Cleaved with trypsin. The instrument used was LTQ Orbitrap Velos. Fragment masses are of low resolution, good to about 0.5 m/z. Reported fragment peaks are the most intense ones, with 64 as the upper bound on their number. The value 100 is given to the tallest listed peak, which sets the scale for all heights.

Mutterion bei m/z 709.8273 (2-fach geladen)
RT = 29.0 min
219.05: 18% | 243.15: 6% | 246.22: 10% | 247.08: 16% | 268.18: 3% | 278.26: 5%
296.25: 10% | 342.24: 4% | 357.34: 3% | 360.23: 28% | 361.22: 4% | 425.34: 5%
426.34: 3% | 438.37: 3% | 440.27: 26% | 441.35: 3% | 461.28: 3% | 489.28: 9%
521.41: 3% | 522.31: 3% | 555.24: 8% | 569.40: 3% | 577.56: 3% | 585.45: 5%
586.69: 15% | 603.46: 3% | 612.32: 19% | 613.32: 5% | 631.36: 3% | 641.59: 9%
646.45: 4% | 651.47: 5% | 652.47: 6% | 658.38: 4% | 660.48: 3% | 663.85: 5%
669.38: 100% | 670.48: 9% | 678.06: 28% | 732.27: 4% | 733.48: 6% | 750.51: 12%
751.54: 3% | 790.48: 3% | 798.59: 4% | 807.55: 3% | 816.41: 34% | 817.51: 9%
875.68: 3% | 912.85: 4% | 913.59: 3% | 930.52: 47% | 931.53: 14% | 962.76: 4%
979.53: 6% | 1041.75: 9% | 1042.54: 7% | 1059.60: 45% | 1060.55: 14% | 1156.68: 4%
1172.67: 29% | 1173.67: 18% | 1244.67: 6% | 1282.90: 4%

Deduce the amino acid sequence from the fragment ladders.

With m/z 709.8273 and charge 2+, the precursor has a neutral mass of 1417.640 Da.

From the C-terminus, the y series, with water plus one proton (19.018) as its origin:
y2 246.22: +227.20 = a gap that could be A + R, or K/Q + V, or L/I + N
y4 440.27: +194.05 = a gap that could be G + H, or P + P
y5 555.24: +114.97 = D
y6 612.32: +57.08 = G
y7 669.38: +57.06 = G
y8 816.41: +147.03 = F
y9 930.52: +114.11 = N
y10 1059.60: +129.08 = E
y11 1172.67: +113.07 = L/I
Mass difference, last y ion to MH+: 245.98 = a gap that could be D + M, or F + V, or M(+15.99) + V

b series from the N-terminal end, starting value H+ (1.007):
b2 247.08: +246.07 = a gap that could be D + M, or F + V, or M(+15.99) + V
b3 360.23: +113.15 = L/I
b4 489.28: +129.05 = E
b5 603.46: +114.18 = N
b6 750.51: +147.05 = F
b7 807.55: +57.04 = G
b9 979.53: +171.98 = a gap that could be A + T, or D + G
b? 1244.67: +265.14 = a gap that could be H + K/Q
From the final b ion to the full peptide (MH+, water subtracted): 155.97 = R

Between the cleavages of b 1244.67 and y 246.22, by the precursor mass: 71.24 = A

Together the steps give [gap 246.07]LENFGGD[gap 194.05]AR, with each open stretch written as its mass. L = Leu or Ile.

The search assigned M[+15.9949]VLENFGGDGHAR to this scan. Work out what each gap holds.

M[+15.9949]V accounts for the 246.07 gap (calc. 246.104).
GH accounts for the 194.05 gap (calc. 194.080).
Peptide mass: 1417.641 Da (calculated).

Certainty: confident
Peak labels:
- a(2)+, 219.05
- y(2)+, 246.22
- b(2)+, 247.08
- b(3)-H2O+, 342.24
- b(3)+, 360.23
- b(3)+ M+1, 361.22
- y(4)+, 440.27
- y(4)+ M+1, 441.35
- a(4)+, 461.28
- b(4)+, 489.28
- y(5)+, 555.24
- b(5)-H2O+, 585.45
- y(11)++, 586.69
- b(5)+, 603.46
- y(6)+, 612.32
- y(6)+ M+1, 613.32
- y(7)+, 669.38
- y(7)+ M+1, 670.48
- b(6)-NH3+, 733.48
- b(6)+, 750.51
- b(6)+ M+1, 751.54
- b(7)-NH3+, 790.48
- b(7)+, 807.55
- y(8)+, 816.41
- y(8)+ M+1, 817.51
- y(9)+, 930.52
- y(9)+ M+1, 931.53
- b(9)+, 979.53
- y(10)+, 1059.60
- y(10)+ M+1, 1060.55
- y(11)+, 1172.67
- y(11)+ M+1, 1173.67
- b(12)+, 1244.67